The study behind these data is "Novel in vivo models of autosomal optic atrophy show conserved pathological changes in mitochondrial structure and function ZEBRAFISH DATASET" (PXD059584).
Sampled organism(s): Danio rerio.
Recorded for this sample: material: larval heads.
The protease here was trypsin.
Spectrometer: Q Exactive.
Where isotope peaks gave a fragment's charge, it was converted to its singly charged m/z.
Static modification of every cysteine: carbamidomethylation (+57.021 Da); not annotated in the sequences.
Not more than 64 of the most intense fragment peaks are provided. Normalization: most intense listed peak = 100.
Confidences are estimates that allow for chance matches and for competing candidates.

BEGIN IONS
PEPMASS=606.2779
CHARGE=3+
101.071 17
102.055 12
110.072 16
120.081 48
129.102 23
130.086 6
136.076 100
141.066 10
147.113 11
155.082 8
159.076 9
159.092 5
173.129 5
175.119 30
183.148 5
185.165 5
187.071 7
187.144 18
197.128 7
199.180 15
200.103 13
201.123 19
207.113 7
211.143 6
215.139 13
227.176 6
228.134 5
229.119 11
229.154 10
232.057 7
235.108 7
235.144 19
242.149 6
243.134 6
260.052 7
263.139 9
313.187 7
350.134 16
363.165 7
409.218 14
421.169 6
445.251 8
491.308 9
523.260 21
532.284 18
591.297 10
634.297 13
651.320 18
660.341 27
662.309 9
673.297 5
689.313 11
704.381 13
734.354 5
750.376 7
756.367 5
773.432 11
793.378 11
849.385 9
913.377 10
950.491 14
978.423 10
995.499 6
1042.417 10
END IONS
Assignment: ADYAQLLEDM[Oxidation]QNSFR
Conf.: 99%
PTMs: oxidation on M10; Elemental formula: C77H117N21O28S; Intensity explained: 46%; Backbone bonds with an ion: 10 of 14; Residues whose order the peaks leave open: A1-D2, Q5-L6, D9-M10, S13-F14
Interpreted peaks:
- immonium Y, 136.076
- immonium F, 120.081
- y1, 175.119
- y4, 523.260
- y5, 651.320
- immonium Q, 101.071
- b3, 350.134
- y3, 409.218
- y5-NH3, 634.297
- immonium E, 102.055
- y8-CH4SO, 978.423
- y8, 1042.417
- y7, 913.377
- a2, 159.076
- y7-CH4SO, 849.385
- b6, 662.309
- b2, 187.071
- int(AQL), 313.187
- int(YAQ), 363.165
- b4, 421.169
- y12²⁺, 734.354